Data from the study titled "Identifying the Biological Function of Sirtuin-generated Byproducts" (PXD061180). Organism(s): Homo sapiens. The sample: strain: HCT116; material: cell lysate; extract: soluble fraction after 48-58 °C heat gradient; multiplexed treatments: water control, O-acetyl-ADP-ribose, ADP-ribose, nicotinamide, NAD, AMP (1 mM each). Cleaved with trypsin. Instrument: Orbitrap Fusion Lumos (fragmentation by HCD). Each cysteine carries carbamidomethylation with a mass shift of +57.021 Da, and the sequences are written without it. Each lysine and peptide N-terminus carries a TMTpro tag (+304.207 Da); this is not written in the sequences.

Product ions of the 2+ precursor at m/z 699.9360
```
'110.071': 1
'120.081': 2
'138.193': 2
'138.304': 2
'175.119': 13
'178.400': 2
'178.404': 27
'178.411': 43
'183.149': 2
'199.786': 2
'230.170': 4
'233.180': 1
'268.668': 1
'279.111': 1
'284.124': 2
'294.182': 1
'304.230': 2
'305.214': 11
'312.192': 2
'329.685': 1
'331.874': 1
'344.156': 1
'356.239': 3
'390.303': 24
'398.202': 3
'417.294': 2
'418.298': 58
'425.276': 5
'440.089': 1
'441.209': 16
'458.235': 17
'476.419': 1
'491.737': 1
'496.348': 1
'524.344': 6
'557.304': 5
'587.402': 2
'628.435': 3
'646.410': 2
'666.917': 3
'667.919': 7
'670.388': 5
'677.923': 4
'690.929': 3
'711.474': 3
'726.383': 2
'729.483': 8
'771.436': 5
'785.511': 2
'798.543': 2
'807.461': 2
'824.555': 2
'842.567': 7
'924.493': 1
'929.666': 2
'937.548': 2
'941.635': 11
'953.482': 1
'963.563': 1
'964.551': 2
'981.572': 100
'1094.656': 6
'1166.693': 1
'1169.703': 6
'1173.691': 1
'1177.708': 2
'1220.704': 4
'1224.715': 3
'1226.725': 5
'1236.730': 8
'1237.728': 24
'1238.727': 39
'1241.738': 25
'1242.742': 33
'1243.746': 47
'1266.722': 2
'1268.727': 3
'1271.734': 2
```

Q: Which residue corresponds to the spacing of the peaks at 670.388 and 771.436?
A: The gap is 101.048, which matches threonine (T), residue mass 101.048.

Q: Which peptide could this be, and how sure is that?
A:
#1 LPLTLVPGER	99%

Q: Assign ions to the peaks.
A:
ion	m/z
y1	175.119
int(PGE)	284.124
int(PLT-H2O)	294.182
intact tag	305.214
int(PLT)	312.192
y3-NH3	344.156
a1	390.303
b1	418.298
int(PLTL)	425.276
y4-NH3	441.209
y4	458.235
int(PLTLV)	524.344
y5	557.304
b3	628.435
y6	670.388
precursor-H2O^2	690.929
b4-H2O	711.474
b4	729.483
y7	771.436
b5-H2O	824.555
b5	842.567
b6	941.635
y9-H2O	963.563
y9-NH3	964.551
y9	981.572

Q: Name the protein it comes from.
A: N-alpha-acetyltransferase 16, NatA auxiliary subunit (NAA16, Q6N069), residues 296 to 305.

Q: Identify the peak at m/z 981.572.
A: It is y9 at m/z 981.572: the last 9 residues (PLTLVPGER), charge 1+.

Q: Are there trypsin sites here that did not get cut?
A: Zero.